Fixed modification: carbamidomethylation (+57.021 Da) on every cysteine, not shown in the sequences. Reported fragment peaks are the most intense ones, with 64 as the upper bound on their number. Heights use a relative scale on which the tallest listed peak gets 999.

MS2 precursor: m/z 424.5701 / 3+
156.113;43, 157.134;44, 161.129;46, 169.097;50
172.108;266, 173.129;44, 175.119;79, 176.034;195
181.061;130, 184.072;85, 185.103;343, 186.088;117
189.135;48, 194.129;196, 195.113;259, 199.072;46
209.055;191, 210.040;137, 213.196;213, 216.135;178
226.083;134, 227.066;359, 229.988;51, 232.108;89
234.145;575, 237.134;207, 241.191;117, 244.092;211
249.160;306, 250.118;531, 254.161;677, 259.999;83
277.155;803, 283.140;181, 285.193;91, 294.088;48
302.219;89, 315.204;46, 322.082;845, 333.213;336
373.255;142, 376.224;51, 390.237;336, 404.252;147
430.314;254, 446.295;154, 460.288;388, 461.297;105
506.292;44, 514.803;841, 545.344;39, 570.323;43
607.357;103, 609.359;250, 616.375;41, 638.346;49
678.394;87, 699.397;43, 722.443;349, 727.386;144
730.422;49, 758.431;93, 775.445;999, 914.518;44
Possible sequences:
1. DQPRPAFSAIR(+14.02), fairly confident
Modifications: methylation on R11
Elemental formula: C56H90N18O16
Share of listed intensity explained: 29%
Bonds covered: 8 of 10
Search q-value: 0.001
Protein: Complement C1q subcomponent subunit A (C1qa, P98086)
Species: Mus musculus
Order not fixed by the main ion series: D1-Q2, P3-R4
Peak assignments:
189.14	y1
302.22	y2
373.26	y3
460.29	y4
607.36	y5
678.39	y6
775.45	y7
514.80	y9++
244.09	b2
172.11	y1-NH3
285.19	y2-NH3
914.52	y8-NH3
506.29	y9-NH3++
570.32	y10-NH3++
226.08	b2-H2O
227.07	b2-NH3

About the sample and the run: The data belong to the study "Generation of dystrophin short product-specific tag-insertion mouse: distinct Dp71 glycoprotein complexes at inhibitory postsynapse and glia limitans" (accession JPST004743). Sample source (organism): Mus musculus. Enzyme: trypsin. Fragmentation: HCD; instrument: Q Exactive.